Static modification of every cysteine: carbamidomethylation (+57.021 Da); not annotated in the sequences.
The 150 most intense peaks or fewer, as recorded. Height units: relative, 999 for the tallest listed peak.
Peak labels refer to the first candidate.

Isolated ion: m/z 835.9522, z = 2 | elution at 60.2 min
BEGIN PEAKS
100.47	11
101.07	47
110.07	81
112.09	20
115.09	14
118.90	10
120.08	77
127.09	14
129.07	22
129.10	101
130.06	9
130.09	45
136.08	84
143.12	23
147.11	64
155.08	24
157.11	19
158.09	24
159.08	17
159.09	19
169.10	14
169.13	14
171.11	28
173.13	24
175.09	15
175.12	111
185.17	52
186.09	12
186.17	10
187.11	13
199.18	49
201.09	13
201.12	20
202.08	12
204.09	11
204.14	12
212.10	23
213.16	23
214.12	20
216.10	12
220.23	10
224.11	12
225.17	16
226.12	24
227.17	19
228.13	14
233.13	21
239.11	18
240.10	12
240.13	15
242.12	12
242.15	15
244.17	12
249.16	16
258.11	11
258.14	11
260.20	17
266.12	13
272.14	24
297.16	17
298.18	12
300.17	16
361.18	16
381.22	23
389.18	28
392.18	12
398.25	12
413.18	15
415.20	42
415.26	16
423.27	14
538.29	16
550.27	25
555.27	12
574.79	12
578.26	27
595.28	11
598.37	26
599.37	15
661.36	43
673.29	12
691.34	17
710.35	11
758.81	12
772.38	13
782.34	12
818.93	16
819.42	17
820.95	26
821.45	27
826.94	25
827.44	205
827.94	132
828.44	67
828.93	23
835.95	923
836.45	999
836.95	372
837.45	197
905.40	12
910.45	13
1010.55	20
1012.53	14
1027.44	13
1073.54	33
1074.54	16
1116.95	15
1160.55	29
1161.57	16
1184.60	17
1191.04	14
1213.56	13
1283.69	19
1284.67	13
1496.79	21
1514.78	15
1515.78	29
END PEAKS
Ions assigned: imm. Q (101.07); imm. R-NH3 (112.09); y_1-H2O (157.11); y_1-NH3 (158.09); imm. W (159.09); y_1 (175.12); y_2-NH3 (272.14); internal LSP (298.18); b_3-NH3 (381.22); b_3 (398.25); internal PWE (413.18); b_5 (598.37); b_5 iso1 (599.37); y_6 (661.36); y_7-H2O (772.38); precursor-H2O++ (826.94); precursor-NH3++ (827.44); precursor-NH3++ iso1 (827.94); precursor-NH3++ iso2 (828.44); precursor-NH3++ iso3 (828.93); precursor++ (835.95); precursor++ iso1 (836.45); precursor++ iso2 (836.95); precursor++ iso3 (837.45); b_8 (1010.55); y_9 (1073.54); y_9 iso1 (1074.54); b_10 (1184.60); b_11 (1283.69); b_13 (1496.79); y_13 (1514.78)
Rank 1: RLQLSPWESSVVNR - confident, 99%
Molecular formula: C73H119N23O22
Monoisotopic mass: 1669.8900 Da
Intensity explained: 66%
Cleavages seen: 7 of 13
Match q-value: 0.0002
Protein match: Ensconsin (MAP7, Q14244)
Position in protein: 215-228
Residues the ladder does not order: L2-Q3, L4-S5, P6-E8, V12-N13

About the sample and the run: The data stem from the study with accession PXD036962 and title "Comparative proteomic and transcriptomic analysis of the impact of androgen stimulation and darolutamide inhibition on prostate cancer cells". The sample under study is from Homo sapiens. Experimental condition: strain: VCaP; material: prostate cancer cell line. The proteins were cleaved with trypsin. Setup: Q Exactive Plus, HCD.